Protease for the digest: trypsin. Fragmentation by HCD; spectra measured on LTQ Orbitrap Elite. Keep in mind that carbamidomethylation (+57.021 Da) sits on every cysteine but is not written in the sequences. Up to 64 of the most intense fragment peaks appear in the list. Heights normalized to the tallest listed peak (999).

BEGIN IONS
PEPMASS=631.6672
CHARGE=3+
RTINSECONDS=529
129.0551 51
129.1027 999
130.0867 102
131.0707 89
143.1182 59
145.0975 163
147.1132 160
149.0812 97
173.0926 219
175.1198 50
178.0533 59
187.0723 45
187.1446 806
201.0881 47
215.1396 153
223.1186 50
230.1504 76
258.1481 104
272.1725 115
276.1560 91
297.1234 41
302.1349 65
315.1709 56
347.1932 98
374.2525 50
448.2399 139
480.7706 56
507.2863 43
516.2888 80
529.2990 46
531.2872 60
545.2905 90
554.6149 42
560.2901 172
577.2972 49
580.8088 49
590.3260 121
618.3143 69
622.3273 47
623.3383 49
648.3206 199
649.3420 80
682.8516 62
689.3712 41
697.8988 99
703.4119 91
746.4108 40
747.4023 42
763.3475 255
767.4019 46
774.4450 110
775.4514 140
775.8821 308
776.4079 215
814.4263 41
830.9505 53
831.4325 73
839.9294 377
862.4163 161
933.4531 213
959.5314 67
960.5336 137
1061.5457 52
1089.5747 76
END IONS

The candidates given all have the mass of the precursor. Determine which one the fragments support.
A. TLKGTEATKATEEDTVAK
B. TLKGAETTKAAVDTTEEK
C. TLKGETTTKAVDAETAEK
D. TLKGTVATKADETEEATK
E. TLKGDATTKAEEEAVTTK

Candidate C. Matches (b and y ions) = 4 for A, 5 for B, 18 for C, 5 for D and 5 for E.

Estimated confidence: 99%
Peak identities: y1 at 147.1132 | y2 at 276.1560 | y3 at 347.1932 | y4 at 448.2399 | y6 at 648.3206 | y7 at 763.3475 | y8 at 862.4163 | y9 at 933.4531 | y10 at 1061.5457 | y13++ at 682.8516 | y15++ at 775.8821 | y16++ at 839.9294 | y16+++ at 560.2901 | b2 at 215.1396 | b5 at 529.2990 | b9 at 960.5336 | b9++ at 480.7706 | b10++ at 516.2888 | b12++ at 623.3383 | y1-H2O at 129.1027 | y1-NH3 at 130.0867 | y2-H2O at 258.1481 | b8-H2O at 814.4263 | b10-H2O++ at 507.2863 | a2 at 187.1446 | int. TA-CO at 145.0975 | int. TA at 173.0926 | int. GE at 187.0723 | int. AE at 201.0881 | int. TK at 230.1504 | int. AET at 302.1349